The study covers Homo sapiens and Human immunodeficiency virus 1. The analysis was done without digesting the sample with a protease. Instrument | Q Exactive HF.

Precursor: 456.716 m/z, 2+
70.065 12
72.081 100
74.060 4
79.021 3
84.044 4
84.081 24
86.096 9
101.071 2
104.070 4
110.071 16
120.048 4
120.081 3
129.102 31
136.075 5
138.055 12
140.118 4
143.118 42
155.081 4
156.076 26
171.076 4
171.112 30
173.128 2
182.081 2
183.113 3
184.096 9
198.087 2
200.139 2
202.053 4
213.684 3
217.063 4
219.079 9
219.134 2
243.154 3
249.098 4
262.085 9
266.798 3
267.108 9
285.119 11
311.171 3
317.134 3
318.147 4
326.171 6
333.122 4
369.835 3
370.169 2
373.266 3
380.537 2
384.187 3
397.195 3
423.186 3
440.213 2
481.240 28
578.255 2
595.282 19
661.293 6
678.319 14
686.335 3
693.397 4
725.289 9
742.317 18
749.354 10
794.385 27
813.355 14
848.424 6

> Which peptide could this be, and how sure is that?
VAM[+15.9949]NPVEH
Assignment confidence: 99%

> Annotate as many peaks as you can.
70.065 [Imm-P] | 72.081 [Imm-V] | 84.044 [Imm-E-H2O] | 110.071 [Imm-H] | 143.118 [a2] | 156.076 [y1] | 171.112 [b2] | 219.079 [int AM[+15.9949]] | 262.085 [int M[+15.9949]N] | 267.108 [y2-H2O] | 285.119 [y2] | 311.171 [int NPV] | 318.147 [b3] | 326.171 [int PVE] | 333.122 [int AM[+15.9949]N] | 384.187 [y3] | 440.213 [int NPVE] | 481.240 [y4] | 578.255 [y5-NH3] | 595.282 [y5] | 678.319 [y6-CH4SO] | 725.289 [y6-NH3] | 742.317 [y6] | 749.354 [y7-CH4SO] | 813.355 [y7]

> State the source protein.
Large ribosomal subunit protein uL2 (RPL8, P62917, Homo sapiens), residues 202 to 209.